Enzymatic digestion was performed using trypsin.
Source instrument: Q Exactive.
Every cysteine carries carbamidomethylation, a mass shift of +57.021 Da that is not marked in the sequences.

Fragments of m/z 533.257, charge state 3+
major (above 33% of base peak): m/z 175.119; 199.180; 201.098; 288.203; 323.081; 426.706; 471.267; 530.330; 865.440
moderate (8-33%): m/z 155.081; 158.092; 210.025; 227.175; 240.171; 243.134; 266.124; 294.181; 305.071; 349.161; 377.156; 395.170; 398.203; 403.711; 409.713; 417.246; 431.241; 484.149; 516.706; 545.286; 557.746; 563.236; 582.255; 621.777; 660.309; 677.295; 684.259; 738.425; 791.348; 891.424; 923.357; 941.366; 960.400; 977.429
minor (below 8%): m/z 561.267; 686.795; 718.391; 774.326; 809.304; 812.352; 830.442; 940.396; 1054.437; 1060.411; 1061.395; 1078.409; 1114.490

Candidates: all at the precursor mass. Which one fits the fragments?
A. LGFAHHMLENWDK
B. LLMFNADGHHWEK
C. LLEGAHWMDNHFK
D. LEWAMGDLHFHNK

Select C (LLEGAHWMDNHFK). Ion types: b and y; matched: 0 for A, 1 for B, 10 for C and 2 for D.

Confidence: 99%
Fragment annotation:
ion	m/z
a2	199.180
y7	977.429
y2	294.181
y6	791.348
b2	227.175
y8²⁺	557.746
y4	545.286
y11-H2O²⁺	677.295
EGAH internal	395.170
GAH internal	266.124
y7-NH3	960.400
y3	431.241
y5	660.309
y10²⁺	621.777
y6-NH3	774.326
y8	1114.490